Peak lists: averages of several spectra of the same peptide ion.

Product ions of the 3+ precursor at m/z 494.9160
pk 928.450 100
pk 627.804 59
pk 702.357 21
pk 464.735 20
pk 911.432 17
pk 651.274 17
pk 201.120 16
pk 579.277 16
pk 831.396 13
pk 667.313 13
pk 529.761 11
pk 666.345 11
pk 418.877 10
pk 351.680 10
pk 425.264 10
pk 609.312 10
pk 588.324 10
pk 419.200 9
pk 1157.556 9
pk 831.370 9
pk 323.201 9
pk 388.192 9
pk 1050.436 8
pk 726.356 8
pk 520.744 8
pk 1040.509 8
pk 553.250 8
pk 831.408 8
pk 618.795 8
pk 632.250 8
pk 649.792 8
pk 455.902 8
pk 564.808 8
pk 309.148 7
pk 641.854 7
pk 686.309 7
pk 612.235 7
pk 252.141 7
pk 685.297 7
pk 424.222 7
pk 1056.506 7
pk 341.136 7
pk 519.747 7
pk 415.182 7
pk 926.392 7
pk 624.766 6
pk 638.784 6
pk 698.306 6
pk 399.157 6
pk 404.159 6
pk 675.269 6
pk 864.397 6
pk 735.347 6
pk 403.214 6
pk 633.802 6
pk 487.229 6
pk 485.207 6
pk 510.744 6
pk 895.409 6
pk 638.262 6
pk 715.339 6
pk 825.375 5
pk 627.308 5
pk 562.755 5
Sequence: DLPTQPENYLHR
Match confidence: 99%
Mods: none
Formula: C65H99N19O21
Calculated monoisotopic mass: 1481.7263 Da
Matched intensity: 50%
Bond coverage: 8 of 11
Organism: Zea mays
Stretches of unproven order: D1-L2, L10-R12
Annotation: [(201.120, "a2"), (341.136, "internal PEN"), (351.680, "y5(2+)"), (418.877, "y10(3+)"), (425.264, "y3"), (464.735, "y7(2+)"), (519.747, "y8-H2O(2+)"), (553.250, "internal PTQPE"), (579.277, "y9(2+)"), (588.324, "y4"), (618.795, "y10-H2O(2+)"), (627.804, "y10(2+)"), (702.357, "y5"), (831.408, "y6"), (895.409, "b8"), (911.432, "y7-NH3"), (928.450, "y7"), (1056.506, "y8"), (1157.556, "y9")]

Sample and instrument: Sample origin: Zea mays. Ions fragmented via CID.